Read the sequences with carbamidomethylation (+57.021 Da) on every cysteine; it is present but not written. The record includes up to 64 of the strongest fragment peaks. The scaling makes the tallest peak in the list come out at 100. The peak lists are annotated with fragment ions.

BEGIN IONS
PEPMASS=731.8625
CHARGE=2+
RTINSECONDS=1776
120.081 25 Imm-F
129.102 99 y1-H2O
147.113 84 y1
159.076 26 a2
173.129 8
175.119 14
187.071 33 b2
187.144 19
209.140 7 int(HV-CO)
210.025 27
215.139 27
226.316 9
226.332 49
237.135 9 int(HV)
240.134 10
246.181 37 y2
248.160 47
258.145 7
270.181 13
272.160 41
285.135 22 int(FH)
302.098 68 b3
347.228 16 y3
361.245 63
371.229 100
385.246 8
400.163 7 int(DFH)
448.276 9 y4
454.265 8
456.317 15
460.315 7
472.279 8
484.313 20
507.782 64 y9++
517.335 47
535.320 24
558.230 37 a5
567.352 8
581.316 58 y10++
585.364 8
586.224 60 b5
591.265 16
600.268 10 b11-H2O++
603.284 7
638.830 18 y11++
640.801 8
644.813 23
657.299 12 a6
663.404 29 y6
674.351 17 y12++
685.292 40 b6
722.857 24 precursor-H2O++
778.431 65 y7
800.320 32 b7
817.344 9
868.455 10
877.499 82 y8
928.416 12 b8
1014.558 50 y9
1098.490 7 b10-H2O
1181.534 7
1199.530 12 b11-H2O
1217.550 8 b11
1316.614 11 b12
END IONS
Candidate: DADFHVDKSTTVK - very high
Backbone bonds with an ion: 12 of 12; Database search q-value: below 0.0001; Precursor neutral mass: 1461.710 Da; Stretches of unproven order: none

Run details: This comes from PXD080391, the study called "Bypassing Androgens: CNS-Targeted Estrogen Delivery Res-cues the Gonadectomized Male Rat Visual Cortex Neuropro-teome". Sample origin: Rattus norvegicus. The sample: strain: Brown Norway; material: visual cortex. Peptides were generated by digestion with trypsin. The measurements were made on Orbitrap Exploris 480.